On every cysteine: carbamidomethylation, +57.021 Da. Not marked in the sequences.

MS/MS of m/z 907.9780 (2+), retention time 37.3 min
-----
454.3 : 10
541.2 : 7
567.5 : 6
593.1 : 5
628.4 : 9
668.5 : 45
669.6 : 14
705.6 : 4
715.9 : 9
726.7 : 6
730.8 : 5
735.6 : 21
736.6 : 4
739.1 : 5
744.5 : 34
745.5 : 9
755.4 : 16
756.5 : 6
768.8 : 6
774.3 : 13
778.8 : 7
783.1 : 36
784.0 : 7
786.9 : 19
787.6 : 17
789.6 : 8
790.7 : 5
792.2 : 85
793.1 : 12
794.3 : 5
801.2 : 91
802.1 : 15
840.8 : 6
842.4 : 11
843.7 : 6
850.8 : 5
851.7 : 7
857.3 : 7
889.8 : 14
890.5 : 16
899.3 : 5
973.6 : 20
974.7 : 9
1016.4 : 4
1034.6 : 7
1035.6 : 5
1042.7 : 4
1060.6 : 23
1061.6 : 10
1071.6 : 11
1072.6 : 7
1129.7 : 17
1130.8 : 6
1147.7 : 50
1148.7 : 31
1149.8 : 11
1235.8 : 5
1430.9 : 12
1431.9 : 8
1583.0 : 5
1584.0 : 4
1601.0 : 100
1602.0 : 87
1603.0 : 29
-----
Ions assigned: {"y(7)": 668.5, "y(8) +S": 755.4, "y(9) +S": 842.4, "y(12) +GTA": 1071.6, "y(17)++": 851.7, "b(6)": 744.5, "b(9) +GTA": 973.6, "b(10) +S": 1060.6, "b(11) +S": 1147.7, "b(14) +PGE": 1430.9, "b(14)++": 715.9, "b(16) +GL": 1601.0, "b(6)-H2O": 726.7, "b(10)-H2O": 1042.7, "b(11)-H2O": 1129.7, "b(16)-H2O": 1583.0, "b(16)++ or b(7)": 801.2, "parent-H2O++": 899.3, "y(7) 13C": 669.6, "b(6) 13C": 745.5, "y(8) 13C": 756.5, "b(9) 13C": 974.7, "b(10) 13C": 1061.6, "y(12) 13C": 1072.6, "b(11) 13C": 1148.7, "b(14) 13C": 1431.9, "b(16) 13C": 1602.0}
Proposed peptides:
* IPLKQ(deam)YGTASSPGEGLPV - 0.65
Precursor neutral mass: 1813.941 Da

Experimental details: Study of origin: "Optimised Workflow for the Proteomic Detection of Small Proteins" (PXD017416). This sample is of Bacillus subtilis subsp. subtilis str. 168 origin. Conditions of this sample: strain: 168 trp+; material: cells (intracellular proteins); extract: Arg-C digest; method: LTQ Orbitrap Elite, CID. Note that fragmentation was by CID. Low-resolution MS/MS; allow 0.5 m/z on fragment masses.